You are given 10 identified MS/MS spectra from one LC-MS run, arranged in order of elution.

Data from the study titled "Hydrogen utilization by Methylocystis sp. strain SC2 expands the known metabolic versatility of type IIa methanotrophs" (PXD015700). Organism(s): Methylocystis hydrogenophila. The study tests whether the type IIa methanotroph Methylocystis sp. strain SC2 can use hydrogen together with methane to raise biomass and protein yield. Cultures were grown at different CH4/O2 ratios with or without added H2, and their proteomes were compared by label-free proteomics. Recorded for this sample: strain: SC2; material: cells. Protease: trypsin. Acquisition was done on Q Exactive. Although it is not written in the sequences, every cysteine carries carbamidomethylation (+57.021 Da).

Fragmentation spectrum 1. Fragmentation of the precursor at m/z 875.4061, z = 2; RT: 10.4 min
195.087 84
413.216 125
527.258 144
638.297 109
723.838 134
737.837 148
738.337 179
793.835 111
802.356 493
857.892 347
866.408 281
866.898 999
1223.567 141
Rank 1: GHGTERPGSCALNHEK
Reliability: high, 90%
Elemental formula: C70H112N26O25S; Error: -2.1 ppm; Bonds covered: 6 of 15
Fragment matches: y3 413.216, y4 527.258, b2 195.087, b6 638.297, b12 1223.567, b14^2 737.837, b15^2 802.356, b15-NH3^2 793.835, precursor-H2O^2 866.408, precursor-NH3^2 866.898, b14^2+i 738.337

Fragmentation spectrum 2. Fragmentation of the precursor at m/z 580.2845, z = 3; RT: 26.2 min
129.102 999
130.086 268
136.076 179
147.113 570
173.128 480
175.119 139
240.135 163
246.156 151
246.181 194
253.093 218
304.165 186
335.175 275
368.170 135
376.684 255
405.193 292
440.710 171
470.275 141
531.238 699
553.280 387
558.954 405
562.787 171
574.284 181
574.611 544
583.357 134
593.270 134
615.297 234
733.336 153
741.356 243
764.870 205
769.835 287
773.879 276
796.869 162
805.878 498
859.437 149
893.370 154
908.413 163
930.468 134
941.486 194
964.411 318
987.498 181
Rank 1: KEELDHGAEM(+15.99)LSHVK
Reliability: very high, 99%
Elemental formula: C73H119N21O26S; Error: -2.2 ppm; Bonds covered: 10 of 14
Fragment matches: y1 147.113, y2 246.181, y4 470.275, y5 583.357, y7 859.437, y8 930.468, y9 987.498, y10^2 562.787, y13^2 741.356, y14^2 805.878, b5 615.297, b6^2 376.684, b7^2 405.193, b8^2 440.710, b14^2 796.869, y1-H2O 129.102, y1-NH3 130.086, y14-CH4SO^2 773.879, b2-H2O 240.135, b6-NH3^2 368.170, precursor-CH4SO^3 558.954, precursor-H2O^3 574.284, precursor-NH3^3 574.611, internal DH 253.093

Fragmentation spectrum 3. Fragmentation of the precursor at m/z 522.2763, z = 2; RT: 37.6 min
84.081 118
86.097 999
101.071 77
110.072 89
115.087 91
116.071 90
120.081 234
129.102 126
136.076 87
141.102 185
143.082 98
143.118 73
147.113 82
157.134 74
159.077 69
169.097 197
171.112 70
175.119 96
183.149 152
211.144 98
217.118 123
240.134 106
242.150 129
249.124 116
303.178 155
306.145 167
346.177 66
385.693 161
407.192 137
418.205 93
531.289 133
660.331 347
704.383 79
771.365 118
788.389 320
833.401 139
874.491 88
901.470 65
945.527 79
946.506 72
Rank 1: AAIQELDAGR
Reliability: very high, 99%
Elemental formula: C43H74N14O16; Error: -2.6 ppm; Bonds covered: 7 of 9
Fragment matches: y1 175.119, y3 303.178, y4 418.205, y5 531.289, y6 660.331, y7 788.389, y8 901.470, b2 143.082, y7-NH3 771.365, y7-H2O^2 385.693, a2 115.087, internal IQ 242.150, imm. L/I 86.097, imm. Q 101.071

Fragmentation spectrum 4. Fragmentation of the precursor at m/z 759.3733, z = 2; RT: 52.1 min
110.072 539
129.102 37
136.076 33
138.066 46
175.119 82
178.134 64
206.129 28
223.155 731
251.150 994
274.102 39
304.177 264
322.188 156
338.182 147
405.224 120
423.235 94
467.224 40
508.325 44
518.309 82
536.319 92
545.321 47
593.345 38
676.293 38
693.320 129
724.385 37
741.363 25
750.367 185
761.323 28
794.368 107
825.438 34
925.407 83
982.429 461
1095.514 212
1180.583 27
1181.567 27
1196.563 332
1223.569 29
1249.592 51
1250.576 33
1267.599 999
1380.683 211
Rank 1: HLATLGMTPEEYR
Reliability: very high, 99%
Elemental formula: C66H104N18O21S; Error: -1.6 ppm; Bonds covered: 11 of 12
Fragment matches: y1 175.119, y2 338.182, y3 467.224, y5 693.320, y6 794.368, y7 925.407, y8 982.429, y9 1095.514, y10 1196.563, y11 1267.599, y12 1380.683, b2 251.150, b3 322.188, b4 423.235, b5 536.319, b6 593.345, b7 724.385, y5-NH3 676.293, y11-H2O 1249.592, y11-NH3 1250.576, b3-H2O 304.177, b4-H2O 405.224, b5-H2O 518.309, a2 223.155, a5 508.325, precursor-H2O^2 750.367, imm. H 110.072, imm. Y 136.076

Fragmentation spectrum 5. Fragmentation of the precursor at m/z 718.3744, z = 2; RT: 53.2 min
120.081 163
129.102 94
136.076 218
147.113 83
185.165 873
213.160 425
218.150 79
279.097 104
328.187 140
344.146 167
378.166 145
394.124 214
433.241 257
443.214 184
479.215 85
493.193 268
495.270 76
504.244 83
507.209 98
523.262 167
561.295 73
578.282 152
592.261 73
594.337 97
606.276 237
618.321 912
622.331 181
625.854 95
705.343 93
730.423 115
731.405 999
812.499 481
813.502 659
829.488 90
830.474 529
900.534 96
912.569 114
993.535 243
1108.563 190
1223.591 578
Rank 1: VLDDYVIGQSQAK
Reliability: very high, 99%
Elemental formula: C63H102N16O22; Error: -0.8 ppm; Bonds covered: 10 of 12
Fragment matches: y1 147.113, y2 218.150, y4 433.241, y5 561.295, y6 618.321, y7 731.405, y8 830.474, y9 993.535, y10 1108.563, y11 1223.591, b2 213.160, b3 328.187, b4 443.214, b5 606.276, b6 705.343, y1-H2O 129.102, a2 185.165, a5 578.282, internal DY 279.097, internal LDD 344.146, internal DYV 378.166, internal DDY 394.124, internal DDYV 493.193, internal LDDY 507.209, imm. Y 136.076

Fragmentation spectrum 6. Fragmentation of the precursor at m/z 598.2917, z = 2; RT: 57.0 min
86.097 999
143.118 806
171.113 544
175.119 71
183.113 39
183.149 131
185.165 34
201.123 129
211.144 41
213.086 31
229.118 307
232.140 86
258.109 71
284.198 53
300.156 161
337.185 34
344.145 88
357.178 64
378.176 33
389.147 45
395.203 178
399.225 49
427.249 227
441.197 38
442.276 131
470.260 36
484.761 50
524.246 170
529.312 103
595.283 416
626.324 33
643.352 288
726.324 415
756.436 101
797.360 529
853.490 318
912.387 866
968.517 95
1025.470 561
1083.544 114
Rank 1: AVIDAMAEYGR
Reliability: very high, 99%
Elemental formula: C51H82N14O17S; Error: -1.2 ppm; Bonds covered: 9 of 10
Fragment matches: y1 175.119, y2 232.140, y3 395.203, y4 524.246, y5 595.283, y6 726.324, y7 797.360, y8 912.387, y9 1025.470, b2 171.113, b3 284.198, b4 399.225, b5 470.260, y3-NH3 378.176, a2 143.118, internal ID-CO 201.123, internal ID 229.118, internal IDA 300.156, internal DAMA 389.147, imm. L/I 86.097

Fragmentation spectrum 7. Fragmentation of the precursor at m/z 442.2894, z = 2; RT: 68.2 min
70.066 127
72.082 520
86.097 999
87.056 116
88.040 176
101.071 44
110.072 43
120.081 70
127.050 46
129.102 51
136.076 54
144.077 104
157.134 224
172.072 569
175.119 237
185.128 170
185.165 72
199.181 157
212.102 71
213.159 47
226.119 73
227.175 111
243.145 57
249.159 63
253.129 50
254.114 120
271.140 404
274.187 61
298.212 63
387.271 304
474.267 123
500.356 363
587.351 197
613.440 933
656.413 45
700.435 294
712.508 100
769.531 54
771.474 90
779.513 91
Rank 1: NGVLILVR
Reliability: very high, 99%
Elemental formula: C40H74N12O10; Error: -0.9 ppm; Bonds covered: 7 of 7
Fragment matches: y1 175.119, y2 274.187, y3 387.271, y4 500.356, y5 613.440, y6 712.508, y7 769.531, b2 172.072, b3 271.140, b3-H2O 253.129, b3-NH3 254.114, a1 87.056, a2 144.077, a3 243.145, internal VL-CO 185.165, internal LI-CO 199.181, internal VL 213.159, internal LI 227.175, imm. V 72.082, imm. L/I 86.097

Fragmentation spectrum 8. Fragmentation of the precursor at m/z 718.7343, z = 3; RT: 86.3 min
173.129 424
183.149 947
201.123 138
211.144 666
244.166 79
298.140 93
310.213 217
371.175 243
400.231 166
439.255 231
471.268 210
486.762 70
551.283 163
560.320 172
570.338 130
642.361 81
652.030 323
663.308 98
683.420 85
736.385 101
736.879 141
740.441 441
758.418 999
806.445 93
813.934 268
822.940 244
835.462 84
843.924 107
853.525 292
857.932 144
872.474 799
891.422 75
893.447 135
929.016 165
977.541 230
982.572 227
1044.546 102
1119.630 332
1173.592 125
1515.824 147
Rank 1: SIPIVEPEAVHEIGLVAPQR
Reliability: very high, 99%
Elemental formula: C97H160N26O29; Error: -1.6 ppm; Bonds covered: 13 of 19
Fragment matches: y3 400.231, y4 471.268, y5 570.338, y6 683.420, y7 740.441, y8 853.525, y9 982.572, y10 1119.630, y10^2 560.320, y14 1515.824, y14^2 758.418, y15^2 822.940, y16^2 872.474, y17^2 929.016, y18^2 977.541, y18^3 652.030, b2 201.123, y15-H2O^2 813.934, a2 173.129, internal IP-CO 183.149, internal IP 211.144, internal PEA 298.140, internal PIV 310.213, internal PIVE 439.255, internal PEAVHE 663.308

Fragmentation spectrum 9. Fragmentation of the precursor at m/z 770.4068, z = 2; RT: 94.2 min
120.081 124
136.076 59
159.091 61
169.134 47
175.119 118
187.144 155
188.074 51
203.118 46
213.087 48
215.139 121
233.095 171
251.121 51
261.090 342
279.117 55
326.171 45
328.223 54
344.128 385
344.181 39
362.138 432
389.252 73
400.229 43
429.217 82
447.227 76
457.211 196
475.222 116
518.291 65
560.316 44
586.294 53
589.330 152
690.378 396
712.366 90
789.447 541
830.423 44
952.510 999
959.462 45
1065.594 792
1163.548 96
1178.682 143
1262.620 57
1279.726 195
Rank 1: METILYVTAETLR
Reliability: very high, 99%
Elemental formula: C68H114N16O22S; Error: -1.5 ppm; Bonds covered: 10 of 12
Fragment matches: y1 175.119, y3 389.252, y4 518.291, y5 589.330, y6 690.378, y7 789.447, y8 952.510, y9 1065.594, y10 1178.682, y11 1279.726, b2 261.090, b3 362.138, b4 475.222, b3-H2O 344.128, b4-H2O 457.211, a2 233.095, a4 447.227, internal TI-CO 187.144, internal TI 215.139, internal ETI-H2O 326.171, internal TIL 328.223, internal ETI 344.181, imm. Y 136.076

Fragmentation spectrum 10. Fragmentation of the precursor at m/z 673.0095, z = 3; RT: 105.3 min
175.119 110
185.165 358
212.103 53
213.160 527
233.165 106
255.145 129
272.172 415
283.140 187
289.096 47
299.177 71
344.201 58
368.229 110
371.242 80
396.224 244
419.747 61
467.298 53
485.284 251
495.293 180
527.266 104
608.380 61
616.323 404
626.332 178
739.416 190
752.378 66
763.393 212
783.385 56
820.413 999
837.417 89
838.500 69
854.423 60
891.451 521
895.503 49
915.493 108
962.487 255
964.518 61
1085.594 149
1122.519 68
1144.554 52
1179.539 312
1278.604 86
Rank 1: LVMPGGALVGCAAGFMNVPR
Reliability: very high, 99%
Elemental formula: C88H145N25O23S3; Error: -2.0 ppm; Bonds covered: 15 of 19
Fragment matches: y1 175.119, y2 272.172, y3 371.242, y4 485.284, y5 616.323, y6 763.393, y7 820.413, y8 891.451, y9 962.487, y10 1122.519, y11 1179.539, y12 1278.604, y17^2 837.417, b2 213.160, b3 344.201, b7 626.332, b8 739.416, b10 895.503, y2-NH3 255.145, a2 185.165, internal PGG 212.103, internal PGGA 283.140, internal GCA 289.096, internal PGGAL 396.224, internal PGGALV 495.293